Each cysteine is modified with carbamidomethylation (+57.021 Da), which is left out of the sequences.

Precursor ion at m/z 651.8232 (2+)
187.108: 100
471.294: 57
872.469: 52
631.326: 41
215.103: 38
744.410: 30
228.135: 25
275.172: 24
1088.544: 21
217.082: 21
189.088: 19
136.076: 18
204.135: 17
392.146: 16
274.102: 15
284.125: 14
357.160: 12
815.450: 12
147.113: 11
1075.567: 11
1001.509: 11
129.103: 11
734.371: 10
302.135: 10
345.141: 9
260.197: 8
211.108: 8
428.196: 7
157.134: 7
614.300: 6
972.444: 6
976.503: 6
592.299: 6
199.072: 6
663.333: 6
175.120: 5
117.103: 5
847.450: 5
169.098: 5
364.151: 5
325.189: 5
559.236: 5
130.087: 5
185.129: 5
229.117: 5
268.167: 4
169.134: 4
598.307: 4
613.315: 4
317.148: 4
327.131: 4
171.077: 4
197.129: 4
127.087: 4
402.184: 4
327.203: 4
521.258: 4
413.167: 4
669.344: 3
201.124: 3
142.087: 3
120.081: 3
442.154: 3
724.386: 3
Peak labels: 147.113 = y1, 204.135 = y2, 275.172 = y3, 471.294 = y5, 631.326 = y6, 744.410 = y7, 815.450 = y8, 872.469 = y9, 1001.509 = y10, 1088.544 = y11, 215.103 = b2, 302.135 = b3, 559.236 = b6, 129.103 = y1-H2O, 130.087 = y1-NH3, 614.300 = y6-NH3, 284.125 = b3-H2O, 413.167 = b4-H2O, 187.108 = a2, 157.134 = int. AI-CO, 169.134 = int. PV-CO, 185.129 = int. AI, 189.088 = int. SE-CO, 197.129 = int. PV, 199.072 = int. SE-H2O, 217.082 = int. SE, 228.135 = int. VAG, 268.167 = int. PVA, 325.189 = int. PVAG, 345.141 = int. SEGA, 357.160 = int. CPV, 402.184 = int. GAIC, 428.196 = int. CPVA
First choice: DVSEGAICPVAGK, high, 99%
Mass error: +2.5 ppm; Matched intensity: 76%; Cleavages seen: 10 of 12; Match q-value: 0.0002; Precursor neutral mass: 1301.632 Da; Order not shown by the fragments: D1-V2, P9-V10

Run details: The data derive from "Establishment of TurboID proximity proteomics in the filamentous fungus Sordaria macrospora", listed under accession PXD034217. Organism of origin: Sordaria macrospora. Experimental condition: material: mycelium; medium: Sordaria Westergaard's medium with 50 nM biotin and 40 mg/L arginine; time: 4 days growth; treatment: biotin boost 10 µM, 30 min; extract: biotin affinity purification (Strep-Tactin). Proteins were proteolysed with trypsin. The data come from Q Exactive HF. Multiply charged fragments may be listed at their singly charged m/z, since the data were charge-deconvoluted.